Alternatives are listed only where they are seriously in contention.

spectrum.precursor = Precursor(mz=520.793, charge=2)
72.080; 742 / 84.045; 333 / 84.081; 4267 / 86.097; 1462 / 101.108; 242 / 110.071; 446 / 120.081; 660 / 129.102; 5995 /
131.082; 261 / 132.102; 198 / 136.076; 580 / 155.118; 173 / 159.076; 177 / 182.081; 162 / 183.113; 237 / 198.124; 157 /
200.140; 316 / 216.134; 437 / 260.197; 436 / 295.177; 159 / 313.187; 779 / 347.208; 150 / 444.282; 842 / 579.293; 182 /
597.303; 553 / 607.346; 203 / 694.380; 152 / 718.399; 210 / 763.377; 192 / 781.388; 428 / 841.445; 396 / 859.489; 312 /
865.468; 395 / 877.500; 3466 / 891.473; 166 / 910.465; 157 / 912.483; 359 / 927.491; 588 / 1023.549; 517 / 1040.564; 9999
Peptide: KAFSYPSKL
Confidence: confident
Formula: C50H77N11O13 | Monoisotopic mass: 1039.5702 Da | Intensity explained: 35% | Bonds covered: 7 of 8 | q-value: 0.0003 | Measured neutral mass: 1039.571 Da | Residues the ladder does not order: P6-S7
Fragment assignments: 84.08 [imm. K-NH3], 86.10 [imm. L/I], 444.28 [y4+], 313.19 [int PSK], 120.08 [imm. F], 136.08 [imm. Y], 597.30 [b5+], 260.20 [y2+], 781.39 [b7+], 841.45 [y7+], 912.48 [y8+], 200.14 [b2+], 101.11 [a1+], 183.11 [b2-NH3+], 607.35 [y5+], 132.10 [y1+], 763.38 [b7-H2O+], 579.29 [b5-H2O+], 891.47 [b8-H2O+], 295.18 [int PSK-H2O], 694.38 [y6+], 347.21 [b3+]

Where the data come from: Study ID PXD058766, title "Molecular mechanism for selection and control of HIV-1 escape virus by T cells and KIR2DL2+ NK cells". The study's record names Homo sapiens and Human immunodeficiency virus 1. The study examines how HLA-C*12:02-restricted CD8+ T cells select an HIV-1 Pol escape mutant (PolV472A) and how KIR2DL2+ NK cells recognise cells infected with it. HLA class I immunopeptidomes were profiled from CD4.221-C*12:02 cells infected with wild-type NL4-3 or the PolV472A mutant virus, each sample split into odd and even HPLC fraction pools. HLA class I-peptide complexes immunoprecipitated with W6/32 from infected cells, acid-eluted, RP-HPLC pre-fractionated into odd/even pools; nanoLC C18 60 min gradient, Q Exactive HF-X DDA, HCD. Sample conditions: strain: CD4.221-C*12:02; material: B lymphoblastoid cells; treatment: HIV-1 NL4-3 PolV472A infection; genotype: virus Pol V472A mutant; time: 3 days post infection; extract: HLA class I peptides (W6/32 immunoprecipitation); fraction: even fraction pool. Sample preparation did not include digestion with a protease.